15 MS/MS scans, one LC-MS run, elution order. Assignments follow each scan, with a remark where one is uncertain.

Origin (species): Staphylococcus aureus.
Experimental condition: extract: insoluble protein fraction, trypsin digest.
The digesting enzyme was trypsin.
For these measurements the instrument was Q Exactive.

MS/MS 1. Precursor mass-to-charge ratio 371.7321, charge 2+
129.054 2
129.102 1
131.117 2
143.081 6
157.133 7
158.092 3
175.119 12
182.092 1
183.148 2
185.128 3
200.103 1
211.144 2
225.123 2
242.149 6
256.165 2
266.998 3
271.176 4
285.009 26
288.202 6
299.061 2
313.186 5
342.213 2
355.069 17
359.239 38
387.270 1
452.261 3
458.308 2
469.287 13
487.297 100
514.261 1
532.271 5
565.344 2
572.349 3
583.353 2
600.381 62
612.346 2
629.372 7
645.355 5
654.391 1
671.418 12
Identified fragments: y1 +R 175.119; y2 +L 288.202; y3 +V 387.270; y4 +A 458.308; y5 +N 572.349; y6 +G 629.372; y1-17 158.092; y2-17 271.176; y6-17 612.346
Proposed sequence: LGNAVLR
Conf.: favoured, 80%
Runners-up: LGGGGLIR [outside chance, 10%]

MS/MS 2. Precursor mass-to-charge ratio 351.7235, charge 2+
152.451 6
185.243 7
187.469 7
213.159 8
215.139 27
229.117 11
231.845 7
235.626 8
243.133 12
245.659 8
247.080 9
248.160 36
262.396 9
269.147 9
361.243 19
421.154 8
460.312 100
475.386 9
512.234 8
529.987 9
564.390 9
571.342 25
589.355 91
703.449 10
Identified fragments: no ion series assigned
Proposed sequence: none found

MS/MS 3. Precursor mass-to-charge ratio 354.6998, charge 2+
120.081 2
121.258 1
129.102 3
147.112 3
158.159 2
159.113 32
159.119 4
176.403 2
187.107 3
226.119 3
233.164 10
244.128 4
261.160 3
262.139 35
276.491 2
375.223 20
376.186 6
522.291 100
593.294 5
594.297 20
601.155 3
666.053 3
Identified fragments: no ion series assigned
Proposed sequence: none found

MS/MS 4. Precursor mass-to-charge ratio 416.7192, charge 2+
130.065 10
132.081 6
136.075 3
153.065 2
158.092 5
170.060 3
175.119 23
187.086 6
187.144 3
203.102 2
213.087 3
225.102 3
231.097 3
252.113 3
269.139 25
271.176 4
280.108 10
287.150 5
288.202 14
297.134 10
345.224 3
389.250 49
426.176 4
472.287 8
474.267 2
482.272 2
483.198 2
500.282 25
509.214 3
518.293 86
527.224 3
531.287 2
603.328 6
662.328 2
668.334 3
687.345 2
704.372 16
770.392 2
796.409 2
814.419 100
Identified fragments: y1 +R 175.119; y2 +I 288.202; y3 +G 345.224; y4 +E 474.267; y5 +G 531.287; y1-17 158.092; y2-17 271.176; b6-18 527.224
Proposed sequence: MGIGEGIR
Conf.: probable, 85%
Runners-up: none
Modifications: none | Error: -4.1 ppm | Intensity explained: 12%

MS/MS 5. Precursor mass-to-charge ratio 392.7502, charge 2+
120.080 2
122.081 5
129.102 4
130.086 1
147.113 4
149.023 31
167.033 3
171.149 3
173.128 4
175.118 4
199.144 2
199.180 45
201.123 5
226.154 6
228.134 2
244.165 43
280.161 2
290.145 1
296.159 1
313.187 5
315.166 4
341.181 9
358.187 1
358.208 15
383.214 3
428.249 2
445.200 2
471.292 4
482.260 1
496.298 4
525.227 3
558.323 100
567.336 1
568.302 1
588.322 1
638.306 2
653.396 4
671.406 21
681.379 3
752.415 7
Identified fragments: y1 +K 147.113; y2 +P 244.165; y3 +N 358.208; y4 +L 471.292; y6 +VT 671.406; y1-18 129.102; y1-17 130.086; y2-18 226.154; y3-17 341.181; y6-18 653.396; VTLN internal 428.249
Proposed sequence: LVTLNPK
Conf.: probable, 95%
Runners-up: none
Modifications: none | Error: +0.5 ppm | Intensity explained: 31%

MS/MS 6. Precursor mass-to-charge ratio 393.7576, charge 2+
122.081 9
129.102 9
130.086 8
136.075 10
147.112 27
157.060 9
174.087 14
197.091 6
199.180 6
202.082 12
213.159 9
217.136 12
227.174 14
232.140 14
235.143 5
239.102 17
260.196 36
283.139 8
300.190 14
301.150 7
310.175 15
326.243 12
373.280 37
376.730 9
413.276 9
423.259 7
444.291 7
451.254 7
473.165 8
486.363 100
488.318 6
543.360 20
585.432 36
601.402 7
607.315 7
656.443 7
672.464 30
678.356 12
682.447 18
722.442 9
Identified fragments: y1 +K 147.112; y2 +L 260.196; y3 +L 373.280; b2 +IV 213.159; b3 +S 300.190; y1-18 129.102; y1-17 130.086; VSN-18 internal 283.139; VSN internal 301.150
Proposed sequence: IVSNLLK
Conf.: uncertain, 40%
Runners-up: none

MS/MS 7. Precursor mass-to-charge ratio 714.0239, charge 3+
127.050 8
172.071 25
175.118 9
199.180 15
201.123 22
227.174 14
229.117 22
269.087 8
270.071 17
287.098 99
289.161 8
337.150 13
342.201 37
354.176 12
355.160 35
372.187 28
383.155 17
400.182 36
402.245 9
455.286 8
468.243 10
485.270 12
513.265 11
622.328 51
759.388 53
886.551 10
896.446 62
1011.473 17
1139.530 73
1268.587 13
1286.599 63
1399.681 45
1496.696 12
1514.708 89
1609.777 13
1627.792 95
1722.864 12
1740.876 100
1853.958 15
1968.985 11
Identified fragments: y1 +R 175.118; y2 +N 289.161; y3 +I 402.245; y5 +GY 622.328; y6 +H 759.388; y7 +H 896.446; y8 +D 1011.473; y10 +GA 1139.530; y11 +F 1286.599; y12 +L 1399.681; y13 +D 1514.708; y14 +I 1627.792; y15 +L 1740.876; y16 +I 1853.958; y17 +D 1968.985; b2 +GN 172.071; b3 +D 287.098; b4 +I 400.182; b5 +L 513.265; y11-18 1268.587; y13-18 1496.696; y14-18 1609.777; y15-18 1722.864; b3-18 269.087; b3-17 270.071; b4-17 383.155; a4 372.187; a5 485.270; IL-28 internal 199.180; DI-28 internal 201.123; IL internal 227.174; DI internal 229.117; DIL internal 342.201; DILI internal 455.286
Proposed sequence: GNDILIDLFGADHHGYINR
Conf.: secure, 99%
Runners-up: none
Modifications: none | Error: +0.1 ppm | Intensity explained: 93%

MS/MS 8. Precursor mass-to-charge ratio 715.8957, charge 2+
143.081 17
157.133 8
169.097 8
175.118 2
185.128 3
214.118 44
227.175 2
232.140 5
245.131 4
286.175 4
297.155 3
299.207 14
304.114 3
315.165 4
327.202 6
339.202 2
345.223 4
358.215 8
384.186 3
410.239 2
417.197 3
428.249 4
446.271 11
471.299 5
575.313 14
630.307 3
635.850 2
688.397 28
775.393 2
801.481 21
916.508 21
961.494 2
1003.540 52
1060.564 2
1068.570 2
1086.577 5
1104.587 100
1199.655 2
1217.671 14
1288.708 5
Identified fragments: no ion series assigned
Proposed sequence: unassigned

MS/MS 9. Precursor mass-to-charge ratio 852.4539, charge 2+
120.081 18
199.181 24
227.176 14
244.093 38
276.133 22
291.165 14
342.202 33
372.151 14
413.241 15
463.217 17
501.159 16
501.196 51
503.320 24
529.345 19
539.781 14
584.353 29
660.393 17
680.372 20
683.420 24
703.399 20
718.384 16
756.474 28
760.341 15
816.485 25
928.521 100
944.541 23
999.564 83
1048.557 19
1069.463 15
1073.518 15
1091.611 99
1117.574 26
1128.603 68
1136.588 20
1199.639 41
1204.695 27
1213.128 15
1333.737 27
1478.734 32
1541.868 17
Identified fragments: y3 +SGK 291.165; y5 +IV 503.320; y7 +AE 703.399; y8 +L 816.485; y9 +Q 944.541; y10 +F 1091.611; y11 +I 1204.695; y12 +E 1333.737; AEIV internal 413.241; imm(F) 120.081
Proposed sequence: NQQEIFQLAEIVSGK
Conf.: secure, 98%
Runners-up: none
Modifications: none | Error: +2.5 ppm | Intensity explained: 25%
Apparently also in the isolation window: LLDYAEAGDNIGALLR, charge 2, m/z 852.45; its peaks: b2 227.176; b3 342.202; y5 529.345; y7 756.474; y9 928.521; y10 999.564; y11 1128.603; y12 1199.639

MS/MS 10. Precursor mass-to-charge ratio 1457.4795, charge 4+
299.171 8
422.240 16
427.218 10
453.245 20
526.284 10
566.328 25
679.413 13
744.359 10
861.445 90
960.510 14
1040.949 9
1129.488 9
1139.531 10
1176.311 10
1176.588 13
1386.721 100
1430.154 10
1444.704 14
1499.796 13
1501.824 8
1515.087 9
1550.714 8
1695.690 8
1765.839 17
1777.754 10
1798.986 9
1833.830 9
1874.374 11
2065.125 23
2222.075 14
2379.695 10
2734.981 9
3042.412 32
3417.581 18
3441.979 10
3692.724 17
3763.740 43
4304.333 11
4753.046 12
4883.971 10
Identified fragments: no ion series assigned
Proposed sequence: no reliable match

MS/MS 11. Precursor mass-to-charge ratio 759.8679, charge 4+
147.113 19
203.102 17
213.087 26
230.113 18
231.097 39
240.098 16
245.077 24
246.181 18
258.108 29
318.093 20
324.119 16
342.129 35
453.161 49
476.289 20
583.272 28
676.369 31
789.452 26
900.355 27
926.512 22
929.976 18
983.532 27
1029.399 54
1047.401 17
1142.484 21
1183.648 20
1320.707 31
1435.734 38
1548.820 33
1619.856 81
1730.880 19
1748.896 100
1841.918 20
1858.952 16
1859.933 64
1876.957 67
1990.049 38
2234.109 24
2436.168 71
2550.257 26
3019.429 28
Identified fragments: y1 +K 147.113; y2 +V 246.181; y4 +MV 476.289; y6 +AE 676.369; y7 +L 789.452; y8 +H 926.512; y9 +G 983.532; y11 +SL 1183.648; y12 +H 1320.707; y13 +D 1435.734; y14 +I 1548.820; y15 +A 1619.856; y16 +E 1748.896; y17 +Q 1876.957; y18 +L 1990.049; y20 +DE 2234.109; y22 +SD 2436.168; b2 +QE 258.108; b9 1047.401; y16-18 1730.880; y17-18 1858.952; y17-17 1859.933; y17-18(2+) 929.976; b2-18 240.098; b3-17 342.129; b5-18 583.272; b8-18 900.355; b9-18 1029.399; b10-18 1142.484; a2 230.113; ET-28 internal 203.102; ET-18 internal 213.087; ET internal 231.097; DE internal 245.077; SDD internal 318.093
Proposed sequence: QETELSDDELQEAIDHSLGHLAEMVVK
Conf.: secure, 99%
Runners-up: none
Modifications: none | Error: +1.0 ppm | Intensity explained: 89%

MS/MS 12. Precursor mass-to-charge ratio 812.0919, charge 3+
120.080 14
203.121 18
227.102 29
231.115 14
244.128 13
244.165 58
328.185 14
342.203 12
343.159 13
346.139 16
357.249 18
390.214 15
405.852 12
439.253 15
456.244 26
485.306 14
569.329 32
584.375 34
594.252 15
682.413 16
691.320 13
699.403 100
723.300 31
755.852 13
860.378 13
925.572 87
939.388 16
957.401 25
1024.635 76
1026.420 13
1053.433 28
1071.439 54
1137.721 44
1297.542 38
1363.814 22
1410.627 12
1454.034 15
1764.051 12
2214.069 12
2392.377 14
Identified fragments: y2 +PK 244.165; y3 +L 357.249; y4 +Q 485.306; y5 +V 584.375; y6 +D 699.403; y8 +IL 925.572; y9 +V 1024.635; y10 +I 1137.721; y12 +PE 1363.814; y12(2+) 682.413; b2 +VM 231.115; b3 +D 346.139; b5 +TF 594.252; b6 +E 723.300; b8 +SF 957.401; b9 +N 1071.439; b11 +PE 1297.542; b12 +I 1410.627; b8-18 939.388; b9-18 1053.433; a2 203.121; PE internal 227.102; LDV internal 328.185; EIV internal 342.203; DVQ internal 343.159; PEIV internal 439.253; LDVQ internal 456.244; imm(F) 120.080
Proposed sequence: VMDTFESFNPEIVILDVQLPK
Conf.: secure, 99%
Runners-up: none
Modifications: none | Error: +1.5 ppm | Intensity explained: 83%

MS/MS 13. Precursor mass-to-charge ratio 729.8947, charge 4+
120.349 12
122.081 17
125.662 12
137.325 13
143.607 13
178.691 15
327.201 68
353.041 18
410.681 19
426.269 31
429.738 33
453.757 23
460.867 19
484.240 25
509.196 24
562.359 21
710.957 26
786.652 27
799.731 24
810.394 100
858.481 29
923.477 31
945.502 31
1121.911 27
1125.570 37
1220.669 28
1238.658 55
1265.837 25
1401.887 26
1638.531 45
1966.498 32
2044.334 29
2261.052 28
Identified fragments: y7 810.394; y8 +L 923.477; y10 +TT 1125.570; b3 +LVN 327.201; b4 +V 426.269; b12 1238.658; PALSD internal 484.240
Proposed sequence: LVNVPALSDVETINNVLTTLNADVTYK
Conf.: uncertain, 60%
Runners-up: none

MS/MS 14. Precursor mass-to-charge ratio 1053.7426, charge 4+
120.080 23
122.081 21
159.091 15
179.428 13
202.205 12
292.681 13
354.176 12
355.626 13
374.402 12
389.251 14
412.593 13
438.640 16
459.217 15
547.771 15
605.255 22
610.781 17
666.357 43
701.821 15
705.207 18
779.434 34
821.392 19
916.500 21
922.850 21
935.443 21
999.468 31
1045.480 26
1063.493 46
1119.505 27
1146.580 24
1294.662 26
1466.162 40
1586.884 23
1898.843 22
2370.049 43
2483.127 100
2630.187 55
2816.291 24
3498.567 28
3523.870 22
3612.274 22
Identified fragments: y3 +LTR 389.251; y5 +NY 666.357; y6 +I 779.434; y7 +H 916.500; y9 +ET 1146.580; y15 1898.843; y16(2+) +V 999.468; y17(2+) +Q 1063.493; y19 +DE 2370.049; y20 +L 2483.127; y21 +F 2630.187; y22 +W 2816.291; b8 935.443; y18-17(2+) 1119.505; b3-18 354.176; b8-18(2+) 459.217; imm(F) 120.080; imm(W) 159.091
Proposed sequence: QDKDYATISFLNWFLDEQVEEESMFETHINYLTR
Conf.: favoured, 75%
Runners-up: QDKDYATISFLNWFLDEQVEEEAM[Oxidation]FETHINYLTR [outside chance, 15%]

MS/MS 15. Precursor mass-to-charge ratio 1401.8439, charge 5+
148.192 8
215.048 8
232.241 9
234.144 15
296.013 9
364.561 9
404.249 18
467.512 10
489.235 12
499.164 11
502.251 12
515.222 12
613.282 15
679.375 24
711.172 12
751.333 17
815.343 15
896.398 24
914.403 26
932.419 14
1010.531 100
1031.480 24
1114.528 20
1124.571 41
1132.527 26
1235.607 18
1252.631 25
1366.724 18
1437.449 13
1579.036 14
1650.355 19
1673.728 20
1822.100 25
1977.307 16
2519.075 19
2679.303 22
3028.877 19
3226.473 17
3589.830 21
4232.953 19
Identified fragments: no ion series assigned
Proposed sequence: unassigned